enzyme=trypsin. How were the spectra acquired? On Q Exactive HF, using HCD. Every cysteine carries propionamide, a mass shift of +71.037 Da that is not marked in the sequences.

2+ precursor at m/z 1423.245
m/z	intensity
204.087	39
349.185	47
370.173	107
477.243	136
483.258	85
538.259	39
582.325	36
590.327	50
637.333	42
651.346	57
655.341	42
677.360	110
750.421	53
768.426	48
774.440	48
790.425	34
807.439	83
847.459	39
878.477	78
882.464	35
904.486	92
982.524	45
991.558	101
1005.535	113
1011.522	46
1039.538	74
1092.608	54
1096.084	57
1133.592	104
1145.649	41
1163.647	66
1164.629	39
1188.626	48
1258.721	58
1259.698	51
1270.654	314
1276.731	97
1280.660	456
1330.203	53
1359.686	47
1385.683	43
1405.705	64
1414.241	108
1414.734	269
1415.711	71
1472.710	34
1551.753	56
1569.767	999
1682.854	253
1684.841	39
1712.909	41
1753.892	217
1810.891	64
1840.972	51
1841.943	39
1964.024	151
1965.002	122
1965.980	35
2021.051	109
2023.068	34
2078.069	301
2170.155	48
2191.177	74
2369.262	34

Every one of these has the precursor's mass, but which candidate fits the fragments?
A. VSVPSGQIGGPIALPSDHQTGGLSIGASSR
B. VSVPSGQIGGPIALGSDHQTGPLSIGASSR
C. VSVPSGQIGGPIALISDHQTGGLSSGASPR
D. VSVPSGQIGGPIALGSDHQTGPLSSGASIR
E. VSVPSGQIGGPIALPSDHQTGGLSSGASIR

Candidate A.

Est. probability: 99%
What each peak is: [(349.185, "y3"), (370.173, "internal PSGQ"), (477.243, "y5"), (483.258, "internal PSGQI"), (590.327, "y6"), (637.333, "b7-18"), (655.341, "b7"), (677.360, "y7"), (750.421, "b8-18"), (768.426, "b8"), (807.439, "b9-18"), (847.459, "y9"), (882.464, "b10"), (904.486, "y10"), (982.524, "y20^2+"), (1005.535, "y11"), (1039.538, "y22^2+"), (1092.608, "b12"), (1096.084, "y23^2+"), (1133.592, "y12"), (1145.649, "b13-18"), (1163.647, "b13"), (1188.626, "y25^2+"), (1258.721, "b14-18"), (1259.698, "b14-17"), (1270.654, "y13"), (1276.731, "b14"), (1280.660, "y27^2+"), (1330.203, "y28^2+"), (1385.683, "y14"), (1414.241, "prec-18^2+"), (1414.734, "prec-17^2+"), (1472.710, "y15"), (1551.753, "y16-18"), (1569.767, "y16"), (1682.854, "y17"), (1712.909, "b18"), (1753.892, "y18"), (1840.972, "b19"), (1964.024, "y20"), (2021.051, "y21"), (2078.069, "y22"), (2191.177, "y23"), (2369.262, "b25")]